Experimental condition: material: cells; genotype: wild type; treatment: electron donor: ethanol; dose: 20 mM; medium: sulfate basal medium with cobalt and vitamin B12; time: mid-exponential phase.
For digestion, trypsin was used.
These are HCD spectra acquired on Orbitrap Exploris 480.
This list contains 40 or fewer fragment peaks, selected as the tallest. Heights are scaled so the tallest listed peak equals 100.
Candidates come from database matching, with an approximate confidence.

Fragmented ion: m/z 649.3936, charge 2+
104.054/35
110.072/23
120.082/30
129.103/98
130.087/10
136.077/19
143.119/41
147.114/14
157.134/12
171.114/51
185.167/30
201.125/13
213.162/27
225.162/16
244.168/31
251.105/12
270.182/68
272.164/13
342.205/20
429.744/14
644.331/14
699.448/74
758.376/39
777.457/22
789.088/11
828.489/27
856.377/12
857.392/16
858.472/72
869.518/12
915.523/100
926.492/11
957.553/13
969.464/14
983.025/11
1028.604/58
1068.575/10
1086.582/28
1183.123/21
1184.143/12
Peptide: GIVLSEPSVVAVK
Estimated confidence: firm, 99%
Other possibilities: -
Modified residues: none | Molecular formula: C59H104N14O18 | Share of listed intensity explained: 47% | Bond coverage: 6 of 12 | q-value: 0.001 | Source protein: Cell shape-determining protein MreB (mreB, A0A4P6HS81) | Position in protein: 33-45 | Order not fixed by the main ion series: G1-I2, P7-V12
Peak labels: 129.103 -> y1-H2O; 130.087 -> y1-NH3; 143.119 -> a2; 147.114 -> y1; 171.114 -> b2; 270.182 -> b3; 699.448 -> y7; 828.489 -> y8; 915.523 -> y9; 1028.604 -> y10